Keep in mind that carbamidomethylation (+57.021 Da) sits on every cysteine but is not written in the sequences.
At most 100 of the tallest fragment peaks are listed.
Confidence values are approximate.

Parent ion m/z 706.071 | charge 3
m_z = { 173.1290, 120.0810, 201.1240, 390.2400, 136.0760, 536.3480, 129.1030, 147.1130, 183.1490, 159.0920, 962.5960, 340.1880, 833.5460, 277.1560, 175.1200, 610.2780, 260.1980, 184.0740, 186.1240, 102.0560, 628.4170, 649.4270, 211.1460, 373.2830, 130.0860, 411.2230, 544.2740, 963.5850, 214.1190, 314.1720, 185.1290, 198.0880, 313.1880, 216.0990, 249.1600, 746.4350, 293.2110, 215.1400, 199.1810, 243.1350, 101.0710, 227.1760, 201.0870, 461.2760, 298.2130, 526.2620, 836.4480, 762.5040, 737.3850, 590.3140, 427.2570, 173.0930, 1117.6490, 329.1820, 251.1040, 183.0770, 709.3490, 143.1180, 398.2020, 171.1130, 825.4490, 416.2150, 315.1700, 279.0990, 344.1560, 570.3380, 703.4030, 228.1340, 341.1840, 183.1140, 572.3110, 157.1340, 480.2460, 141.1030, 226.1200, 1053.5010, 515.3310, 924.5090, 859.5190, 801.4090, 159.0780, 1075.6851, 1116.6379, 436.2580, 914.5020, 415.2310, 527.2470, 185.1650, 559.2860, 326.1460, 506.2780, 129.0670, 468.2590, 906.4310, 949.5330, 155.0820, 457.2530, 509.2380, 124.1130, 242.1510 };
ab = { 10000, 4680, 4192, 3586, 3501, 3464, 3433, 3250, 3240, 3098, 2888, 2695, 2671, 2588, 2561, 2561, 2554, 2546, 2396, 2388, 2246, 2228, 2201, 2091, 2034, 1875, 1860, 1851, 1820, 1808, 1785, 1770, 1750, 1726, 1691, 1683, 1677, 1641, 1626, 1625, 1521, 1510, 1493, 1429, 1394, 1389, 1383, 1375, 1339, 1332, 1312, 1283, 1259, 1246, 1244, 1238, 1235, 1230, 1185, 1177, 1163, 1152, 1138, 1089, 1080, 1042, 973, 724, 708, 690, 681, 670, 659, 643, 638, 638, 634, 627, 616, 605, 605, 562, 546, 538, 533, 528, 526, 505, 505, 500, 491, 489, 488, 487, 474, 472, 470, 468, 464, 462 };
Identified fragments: 147.1130 [y1]; 260.1980 [y2]; 373.2830 [y3]; 536.3480 [y4]; 649.4270 [y5]; 762.5040 [y6]; 833.5460 [y7]; 962.5960 [y8]; 1075.6851 [y9]; 201.1240 [b2]; 315.1700 [b3]; 416.2150 [b4]; 544.2740 [b5]; 129.1030 [y1-18]; 130.0860 [y1-17]; 949.5330 [y17-18^2+]; 183.1140 [b2-18]; 398.2020 [b4-18]; 526.2620 [b5-18]; 527.2470 [b5-17]; 737.3850 [b7-17]; 173.1290 [a2]; 298.2130 [internal ALI]; 314.1720 [internal LEA]; 326.1460 [internal NTQ-18]; 329.1820 [internal LNT]; 340.1880 [internal PLE]; 344.1560 [internal NTQ]; 390.2400 [internal LIY]; 411.2230 [internal PLEA]; 427.2570 [internal IEAL]; 461.2760 [internal ALIY]; 101.0710 [Q immonium]; 102.0560 [E immonium]; 136.0760 [Y immonium]
Shortlist: {"SLNTQPLEASIEALIYLLK": "99%"}
PTMs: none; Chemical formula: C97H162N22O30; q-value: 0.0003; From protein: Translation initiation factor eIF2B subunit beta (NCU08952, Q1K6L3); Residues: 18-36; Protein's organism: Neurospora crassa; Measured neutral mass: 2115.191 Da; Order taken from the database: S1-L2, P6-S10

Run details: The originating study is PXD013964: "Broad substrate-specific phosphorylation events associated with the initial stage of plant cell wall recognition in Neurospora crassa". The biological source of the sample is Neurospora crassa. Conditions of this sample: strain: FGSC 2489; genotype: wild type; medium: Vogel's salts, pre-grown on 2% sucrose; treatment: cellobiose; dose: 0.5%; time: 2 minute. The digest was prepared with trypsin. MS/MS acquired on Q Exactive.